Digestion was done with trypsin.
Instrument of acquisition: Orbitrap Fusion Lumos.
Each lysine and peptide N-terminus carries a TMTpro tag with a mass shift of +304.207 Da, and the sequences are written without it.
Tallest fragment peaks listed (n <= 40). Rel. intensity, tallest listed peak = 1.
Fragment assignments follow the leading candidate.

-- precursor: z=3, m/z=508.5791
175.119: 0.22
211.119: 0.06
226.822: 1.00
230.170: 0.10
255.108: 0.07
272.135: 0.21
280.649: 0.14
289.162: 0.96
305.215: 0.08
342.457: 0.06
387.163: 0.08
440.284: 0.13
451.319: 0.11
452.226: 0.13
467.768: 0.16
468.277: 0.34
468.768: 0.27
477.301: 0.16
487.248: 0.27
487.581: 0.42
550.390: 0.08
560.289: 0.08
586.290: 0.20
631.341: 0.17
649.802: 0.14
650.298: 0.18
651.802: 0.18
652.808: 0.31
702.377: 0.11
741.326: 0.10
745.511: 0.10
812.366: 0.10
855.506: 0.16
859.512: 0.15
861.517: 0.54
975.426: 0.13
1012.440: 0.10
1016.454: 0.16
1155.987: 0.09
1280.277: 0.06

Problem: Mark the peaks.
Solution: 175.119 = y1+; 289.162 = y2+; 560.289 = y4+; 280.649 = y4++; 468.277 = b1+; 631.341 = b2+; 702.377 = b3+; 272.135 = y2-NH3+; 387.163 = y3-NH3+; 440.284 = a1+; 487.248 = prec-CH4SO+++; 305.215 = intact tag; 487.581 = prec-CH4SO+++ M+1

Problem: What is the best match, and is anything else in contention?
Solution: {"YYAM[Oxidation]DRDNR": "99%"}

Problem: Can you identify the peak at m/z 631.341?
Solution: m/z 631.341: b2+, the first 2 residues (YY), charge 1+.

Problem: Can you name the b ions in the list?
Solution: b1, b2 and b3.

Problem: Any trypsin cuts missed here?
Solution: The sequence shows 1: after R6.

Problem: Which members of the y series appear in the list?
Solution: y1, y2 and y4.